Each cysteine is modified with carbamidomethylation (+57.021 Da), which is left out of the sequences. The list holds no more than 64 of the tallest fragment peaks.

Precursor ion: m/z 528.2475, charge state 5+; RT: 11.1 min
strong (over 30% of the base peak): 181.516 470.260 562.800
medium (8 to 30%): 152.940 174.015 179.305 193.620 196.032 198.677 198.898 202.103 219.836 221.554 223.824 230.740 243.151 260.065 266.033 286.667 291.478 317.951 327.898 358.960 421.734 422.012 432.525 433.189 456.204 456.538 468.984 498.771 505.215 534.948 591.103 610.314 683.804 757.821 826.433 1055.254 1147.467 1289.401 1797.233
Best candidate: DHKYPAQNHGM[Oxidation]AM[Oxidation]AGGPGAAASPGRR [0.90]
Calculated mass: 2636.2085 Da; Error: -2.8 ppm; Cleavages seen: 8 of 25; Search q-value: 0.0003; Protein: Protein kinase domain-containing protein (CHLRE_03g164250v5, A0A2K3DWM0); Position in protein: 149-174; Species: Chlamydomonas reinhardtii; Neutral mass: 2636.201 Da; Residues whose order the peaks leave open: D1-M11, A14-G15, G18-A21, P23-R26
Ions assigned: {"y10++": 470.26, "y13++": 562.80, "b12+++ isotope": 456.54, "b12+++": 456.20, "b12++": 683.80, "b11+++": 432.53, "b13+++": 505.22, "y11++": 498.77, "y9++": 421.73, "y5++": 286.67, "y4++": 243.15}

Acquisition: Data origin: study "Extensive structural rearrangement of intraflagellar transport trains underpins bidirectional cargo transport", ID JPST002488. Species of origin: Chlamydomonas reinhardtii. Recorded for this sample: strain: CC-4422 (dhc1b-3, mt+); genotype: dhc1b-3 temperature-sensitive dynein-2 heavy chain mutant; material: cilia; treatment: 34 °C for 10 hours, in situ DSSO cross-linking; medium: Tris-acetate-phosphate (TAP); extract: DSSO cross-linked peptides, size exclusion chromatography fraction; fraction: SEC B2. The proteins were cleaved with trypsin. Analysis was carried out on Orbitrap Eclipse.